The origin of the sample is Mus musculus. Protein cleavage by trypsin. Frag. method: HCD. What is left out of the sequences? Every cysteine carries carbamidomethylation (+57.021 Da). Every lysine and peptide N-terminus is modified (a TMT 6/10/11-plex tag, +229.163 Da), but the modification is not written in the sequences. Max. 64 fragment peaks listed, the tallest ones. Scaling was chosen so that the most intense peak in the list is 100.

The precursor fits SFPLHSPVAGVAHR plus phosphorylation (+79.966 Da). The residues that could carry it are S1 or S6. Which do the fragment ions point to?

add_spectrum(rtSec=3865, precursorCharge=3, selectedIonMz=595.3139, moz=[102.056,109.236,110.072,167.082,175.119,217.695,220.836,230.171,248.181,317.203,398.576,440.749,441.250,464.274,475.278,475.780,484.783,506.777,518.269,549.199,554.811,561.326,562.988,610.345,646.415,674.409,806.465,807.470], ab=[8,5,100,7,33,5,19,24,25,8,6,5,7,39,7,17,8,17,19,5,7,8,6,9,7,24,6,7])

The assignment to S6 agrees with b1 at 317.203, b2 at 464.274 and b4 at 674.409, while the assignment to S1 does not. The location is S6: SFPLHS(+79.97)PVAGVAHR.

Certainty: confident, 99%
Matched peaks: 175.119 y1; 610.345 y6; 806.465 y8; 317.203 b1; 464.274 b2; 561.326 b3; 674.409 b4; 506.777 y10-H3PO4++; 440.749 b6-H3PO4++; 646.415 a4; 110.072 immonium H; 230.171 intact tag